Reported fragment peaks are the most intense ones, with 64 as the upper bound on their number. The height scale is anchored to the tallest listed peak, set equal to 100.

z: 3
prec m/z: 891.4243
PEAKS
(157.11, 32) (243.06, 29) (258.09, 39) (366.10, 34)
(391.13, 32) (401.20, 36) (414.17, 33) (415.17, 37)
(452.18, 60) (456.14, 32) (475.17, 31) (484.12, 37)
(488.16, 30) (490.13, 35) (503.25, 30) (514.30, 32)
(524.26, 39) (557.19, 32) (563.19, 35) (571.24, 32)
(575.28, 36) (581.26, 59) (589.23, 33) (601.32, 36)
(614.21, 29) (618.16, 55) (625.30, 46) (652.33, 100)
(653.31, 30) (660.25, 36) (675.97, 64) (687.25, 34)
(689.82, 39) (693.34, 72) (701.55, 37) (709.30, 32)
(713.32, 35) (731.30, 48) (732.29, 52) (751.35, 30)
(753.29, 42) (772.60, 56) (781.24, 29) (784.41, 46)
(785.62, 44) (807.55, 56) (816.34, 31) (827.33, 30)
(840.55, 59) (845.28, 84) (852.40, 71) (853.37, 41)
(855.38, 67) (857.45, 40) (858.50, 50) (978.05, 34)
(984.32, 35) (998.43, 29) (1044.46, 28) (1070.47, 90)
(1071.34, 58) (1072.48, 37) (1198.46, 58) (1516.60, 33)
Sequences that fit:
  TMQEVAAIANQTSEQSMTVAESFAK, highly likely, 90%
Calculated monoisotopic mass: 2671.2469 Da | Matched intensity: 34% | Bonds covered: 12 of 24 | Protein: Methyl-accepting chemotaxis sensory transducer with GAF sensor (Tery_0715, Q118C6) | Protein positions: 1271-1295 | Species: Trichodesmium erythraeum | Precursor neutral mass: 2671.251 Da | Residues whose order the peaks leave open: T1-E4, I8-E14, S22-K25
Fragment ions:
mz,ion
452.18,y4
581.26,y5
652.33,y6
751.35,y7
852.40,y8
1070.47,y10
1198.46,y11
490.13,b4
589.23,b5
660.25,b6
731.30,b7
845.28,b16^2
571.24,b5-H2O
713.32,b7-H2O
998.43,y19-NH3^2 or y19-H2O^2
653.31,y6 13C
853.37,y8 13C
1071.34,y10 13C

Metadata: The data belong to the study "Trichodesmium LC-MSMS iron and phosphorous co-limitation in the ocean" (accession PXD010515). Species of origin: Trichodesmium erythraeum IMS101. The proteins underwent trypsin digestion. Run on Orbitrap Fusion. Fragments were measured at unit resolution, so match them within 0.5 m/z.